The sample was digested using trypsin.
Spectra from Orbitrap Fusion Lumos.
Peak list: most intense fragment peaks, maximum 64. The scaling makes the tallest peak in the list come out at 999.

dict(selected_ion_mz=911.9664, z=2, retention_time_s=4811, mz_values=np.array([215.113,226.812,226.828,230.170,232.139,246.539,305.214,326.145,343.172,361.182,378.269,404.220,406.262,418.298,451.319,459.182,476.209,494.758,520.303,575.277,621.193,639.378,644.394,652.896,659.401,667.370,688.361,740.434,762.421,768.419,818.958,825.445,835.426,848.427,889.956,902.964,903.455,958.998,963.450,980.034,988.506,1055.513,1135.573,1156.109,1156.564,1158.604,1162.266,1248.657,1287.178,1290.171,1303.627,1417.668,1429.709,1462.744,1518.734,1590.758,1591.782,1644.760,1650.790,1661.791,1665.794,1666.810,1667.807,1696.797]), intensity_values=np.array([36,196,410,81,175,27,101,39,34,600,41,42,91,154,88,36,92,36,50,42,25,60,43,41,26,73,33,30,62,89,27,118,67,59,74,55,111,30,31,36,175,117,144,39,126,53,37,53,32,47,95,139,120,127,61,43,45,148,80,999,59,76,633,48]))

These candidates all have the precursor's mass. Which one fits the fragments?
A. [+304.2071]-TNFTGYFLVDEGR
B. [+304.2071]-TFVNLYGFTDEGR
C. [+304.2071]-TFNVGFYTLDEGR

A
Totals of matched b and y ions: 20 for A, 7 for B and 9 for C.

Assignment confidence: 99%
Peak assignments: 215.113 y_2-NH3, 232.139 y_2, 305.214 whole tag, 343.172 y_3-H2O, 361.182 y_3, 378.269 a_1, 406.262 b_1, 459.182 y_4-NH3, 476.209 y_4, 520.303 b_2, 575.277 y_5, 639.378 a_3, 667.370 b_3, 688.361 y_6, 768.419 b_4, 825.445 b_5, 835.426 y_7, 902.964 p-H2O^2, 903.455 p-NH3^2, 988.506 b_6, 1055.513 y_9, 1135.573 b_7, 1156.564 y_10, 1248.657 b_8, 1303.627 y_11, 1417.668 y_12, 1462.744 b_10, 1591.782 b_11